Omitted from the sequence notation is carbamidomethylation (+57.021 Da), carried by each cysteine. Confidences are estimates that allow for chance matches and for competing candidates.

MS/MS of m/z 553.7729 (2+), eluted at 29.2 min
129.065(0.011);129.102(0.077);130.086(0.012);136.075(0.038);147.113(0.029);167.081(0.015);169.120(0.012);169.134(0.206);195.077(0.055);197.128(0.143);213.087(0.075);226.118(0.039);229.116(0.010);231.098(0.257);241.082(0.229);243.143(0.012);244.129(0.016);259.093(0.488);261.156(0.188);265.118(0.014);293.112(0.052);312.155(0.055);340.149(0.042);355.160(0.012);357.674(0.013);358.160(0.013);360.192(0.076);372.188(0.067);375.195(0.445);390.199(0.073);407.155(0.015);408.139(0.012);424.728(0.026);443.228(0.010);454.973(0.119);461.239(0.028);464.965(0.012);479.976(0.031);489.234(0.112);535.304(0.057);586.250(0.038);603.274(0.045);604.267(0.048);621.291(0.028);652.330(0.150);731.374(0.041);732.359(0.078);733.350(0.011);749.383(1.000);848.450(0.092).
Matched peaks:
y1-H2O 129.102
y1-NH3 130.086
imm Y 136.075
y1 147.113
int. VP-CO 169.134
int. VP 197.128
a2 231.098
b2-H2O 241.082
y2-H2O 243.143
y2-NH3 244.129
b2 259.093
y2 261.156
int. YE-CO 265.118
int. YE 293.112
b3-H2O 340.149
b3 358.160
int. PVY 360.192
y3-H2O 372.188
y6++ 375.195
y3 390.199
int. YEN 407.155
y7++ 424.728
int. PVYE 489.234
int. PVYEN 603.274
y5 652.330
y6-H2O 731.374
y6-NH3 732.359
y6 749.383
y7 848.450
Sequence: EEVPVYENK 99%
PTMs: none
Formula: C49H75N11O18
Monoisotopic mass: 1105.5292 Da
Error: +1.9 ppm
Backbone bonds with an ion: 6 of 8
From protein: Partner of Y14 and mago (PYM1, Q9BRP8)

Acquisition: Sampled organism(s): Homo sapiens. MS/MS fragmentation: HCD.